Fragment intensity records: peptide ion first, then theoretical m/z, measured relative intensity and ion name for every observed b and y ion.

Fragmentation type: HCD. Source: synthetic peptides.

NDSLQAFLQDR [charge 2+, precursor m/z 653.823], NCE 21
175.119: 7 y1,
230.077: 62 b2,
290.146: 21 y2,
317.109: 28 b3,
418.204: 36 y3,
430.193: 25 b4,
439.230: 7 y7^2,
495.772: 5 y8^2,
531.289: 50 y4,
539.288: 9 y9^2,
558.252: 27 b5,
596.801: 4 y10^2,
629.289: 28 b6,
678.357: 74 y5,
749.394: 100 y6,
776.357: 15 b7,
877.453: 92 y7,
889.441: 10 b8,
990.537: 25 y8,
1017.500: 5 b9,
1077.569: 30 y9,
1132.527: 2 b10,
1192.596: 1 y10

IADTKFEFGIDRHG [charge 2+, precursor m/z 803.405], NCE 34
185.128: 18 b2,
213.098: 17 y2,
300.155: 29 b3,
369.199: 30 y3,
401.203: 14 b4,
401.204: 14 y7^2,
484.226: 11 y4,
603.307: 15 y10^2,
653.831: 24 y11^2,
654.332: 58 y6,
676.366: 10 b6,
746.863: 12 y13^2,
801.400: 44 y7,
930.443: 52 y8,
1077.511: 100 y9,
1205.606: 17 y10

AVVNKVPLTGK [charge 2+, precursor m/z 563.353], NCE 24
147.113: 5 y1,
171.113: 30 b2,
204.134: 12 y2,
270.181: 13 b3,
305.182: 13 y3,
384.224: 5 b4,
428.766: 24 y8^2,
478.300: 100 y9^2,
512.319: 9 b5,
515.319: 56 y5,
527.835: 11 y10^2,
611.388: 28 b6,
614.387: 34 y6,
742.482: 17 y7,
821.524: 7 b8,
856.525: 42 y8,
922.572: 9 b9,
955.594: 34 y9,
979.594: 4 b10

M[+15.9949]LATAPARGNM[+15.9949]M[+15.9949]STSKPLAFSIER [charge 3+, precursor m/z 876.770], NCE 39
175.119: 70 y1,
261.127: 57 b2,
332.164: 32 b3,
504.278: 12 y4,
722.383: 26 y6,
835.467: 13 y7,
932.520: 100 y8,
999.504: 32 b10,
1147.647: 15 y10,
1248.695: 14 y11,
1335.727: 9 y12

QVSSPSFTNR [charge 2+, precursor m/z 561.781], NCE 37
175.119: 11 y1,
228.134: 8 b2,
289.162: 3 y2,
315.166: 2 b3,
361.185: 15 y6^2,
390.210: 9 y3,
404.701: 1 y7^2,
537.278: 14 y4,
624.310: 28 y5,
721.363: 75 y6,
808.395: 20 y7,
895.427: 100 y8,
994.495: 7 y9

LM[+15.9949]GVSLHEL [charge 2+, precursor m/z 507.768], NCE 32
132.102: 7 y1,
261.127: 40 b2,
318.148: 16 b3,
349.198: 1 y6^2,
377.699: 11 b7^2,
398.203: 80 y3,
417.217: 3 b4,
442.221: 10 b8^2,
451.226: 17 y8^2,
504.249: 3 b5,
511.287: 12 y4,
598.320: 53 y5,
617.333: 5 b6,
697.388: 10 y6,
754.409: 100 y7,
883.434: 3 b8,
901.445: 28 y8

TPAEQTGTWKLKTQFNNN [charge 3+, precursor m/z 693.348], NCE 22
133.061: 87 y1,
199.108: 41 b2,
247.104: 18 y2,
270.145: 19 b3,
361.147: 14 y3,
399.187: 15 b4,
508.215: 15 y4,
553.801: 11 y9^2,
607.314: 18 b11^2,
671.362: 21 b12^2,
776.399: 16 y13^2,
785.915: 28 b14^2,
840.429: 36 y14^2,
859.449: 46 b15^2,
904.950: 41 y15^2,
916.471: 36 b16^2,
940.469: 100 y16^2,
973.492: 36 b17^2,
978.500: 19 y8,
988.995: 16 y17^2

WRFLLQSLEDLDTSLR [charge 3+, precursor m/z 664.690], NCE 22
175.119: 3 y1,
288.203: 3 y2,
352.701: 4 y6^2,
375.235: 12 y3,
422.745: 23 b6^2,
466.261: 25 b7^2,
474.735: 5 y8^2,
476.283: 26 y4,
522.803: 25 b8^2,
531.277: 11 y9^2,
574.793: 9 y10^2,
587.324: 36 b9^2,
591.310: 74 y5,
603.340: 9 b4,
638.823: 4 y11^2,
644.838: 40 b10^2,
701.380: 18 b11^2,
704.394: 27 y6,
716.424: 22 b5,
758.893: 20 b12^2,
809.417: 8 b13^2,
819.421: 75 y7,
844.483: 22 b6,
931.515: 33 b7,
948.463: 100 y8,
1044.599: 11 b8,
1061.547: 9 y9,
1148.579: 23 y10,
1173.641: 3 b9,
1288.668: 8 b10

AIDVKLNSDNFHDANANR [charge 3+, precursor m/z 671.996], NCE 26
175.119: 4 y1,
185.128: 14 b2,
300.155: 55 b3,
399.186: 16 y7^2,
399.224: 15 b4,
472.720: 4 y8^2,
474.242: 4 y4,
529.742: 32 y9^2,
545.279: 22 y5,
587.255: 3 y10^2,
630.771: 16 y11^2,
640.403: 11 b6,
660.306: 54 y6,
677.841: 17 b12^2,
687.793: 42 y12^2,
735.355: 20 b13^2,
744.335: 90 y13^2,
797.365: 25 y7,
808.382: 100 y14^2,
857.916: 15 y15^2,
863.413: 4 b16^2,
915.430: 72 y16^2,
956.505: 8 b9,
1070.548: 6 b10,
1217.616: 12 b11,
1260.535: 4 y11

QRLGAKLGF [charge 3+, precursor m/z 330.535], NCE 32
166.086: 88 y1,
223.108: 31 y2,
285.167: 17 b2,
412.759: 6 b8^2,
464.287: 26 y4,
526.310: 100 b5,
535.324: 7 y5,
592.345: 7 y6

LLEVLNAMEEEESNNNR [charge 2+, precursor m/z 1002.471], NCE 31
175.119: 9 y1,
227.175: 82 b2,
289.162: 5 y2,
356.218: 100 b3,
403.205: 5 y3,
455.286: 44 b4,
517.248: 16 y4,
568.370: 6 b5,
604.280: 39 y5,
733.322: 30 y6,
753.451: 8 b7,
862.365: 33 y7,
991.408: 43 y8,
1120.450: 68 y9,
1251.491: 100 y10,
1322.528: 62 y11,
1436.571: 93 y12,
1549.655: 61 y13,
1648.723: 8 y14

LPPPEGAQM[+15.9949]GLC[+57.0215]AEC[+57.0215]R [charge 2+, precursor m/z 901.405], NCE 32
175.119: 3 y1,
211.144: 26 b2,
308.197: 4 b3,
335.150: 12 y2,
464.192: 4 y3,
535.229: 4 y4,
695.260: 5 y5,
747.810: 22 y13^2,
796.337: 100 y14^2,
808.344: 1 y6,
844.863: 71 y15^2,
865.365: 10 y7,
1012.401: 4 y8,
1140.459: 3 y9,
1211.497: 3 y10,
1268.518: 6 y11,
1397.561: 4 y12,
1494.613: 19 y13,
1591.666: 46 y14